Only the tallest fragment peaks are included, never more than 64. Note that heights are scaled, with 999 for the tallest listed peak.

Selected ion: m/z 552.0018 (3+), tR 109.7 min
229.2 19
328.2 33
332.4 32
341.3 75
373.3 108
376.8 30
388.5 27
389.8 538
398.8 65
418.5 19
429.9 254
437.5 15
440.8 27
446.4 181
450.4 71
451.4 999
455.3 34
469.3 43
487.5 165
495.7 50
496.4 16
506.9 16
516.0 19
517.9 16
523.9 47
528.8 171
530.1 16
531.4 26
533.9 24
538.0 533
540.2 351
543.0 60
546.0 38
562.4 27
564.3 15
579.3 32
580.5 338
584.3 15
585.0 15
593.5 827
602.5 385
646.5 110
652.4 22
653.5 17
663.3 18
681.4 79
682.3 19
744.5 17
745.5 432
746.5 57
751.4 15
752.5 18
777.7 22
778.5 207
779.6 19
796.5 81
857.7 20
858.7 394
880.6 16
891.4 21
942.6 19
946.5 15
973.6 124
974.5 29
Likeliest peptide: [TMTpro]-LLDVLDTEK[TMTpro] [0.99]
Modified residues: a TMTpro tag on the N-terminus and a TMTpro tag on K9; Chemical formula: C62[13C]14H130N12[15N]4O23; Calculated mass: 1652.9846 Da; Precursor mass error: -0.6 ppm; Explained intensity: 83%; From protein: Coiled-coil domain-containing protein 91 (Ccdc91, Q9D8L5); Residues: 259-267; Protein's organism: Mus musculus; Neutral mass: 1652.984 Da
Identified fragments: y3^2+ 341.3, b4^2+ 373.3, y4-18^2+ 389.8, y4^2+ 398.8, b5^2+ 429.9, y5-18^2+ 446.4, y1 451.4, y5^2+ 455.3, b6^2+ 487.5, b7-18^2+ 528.8, b2 531.4, b7^2+ 538.0, y2 580.5, b8-18^2+ 593.5, b8^2+ 602.5, b3 646.5, y3 681.4, y3 isotope 682.3, b4 745.5, b4 isotope 746.5, y4-18 778.5, y4-18 isotope 779.6, y4 796.5, b5 858.7, b6 973.6, b6 isotope 974.5

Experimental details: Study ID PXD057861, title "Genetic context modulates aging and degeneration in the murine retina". The sample was taken from Mus musculus. Sample conditions: material: retina; mixed conditions: nine mouse strains at 4, 12 and 18 months, both sexes, plus pooled carrier channel. The protease used was trypsin. These are CID spectra acquired on Orbitrap Eclipse. Fragment masses are of low resolution, good to about 0.5 m/z.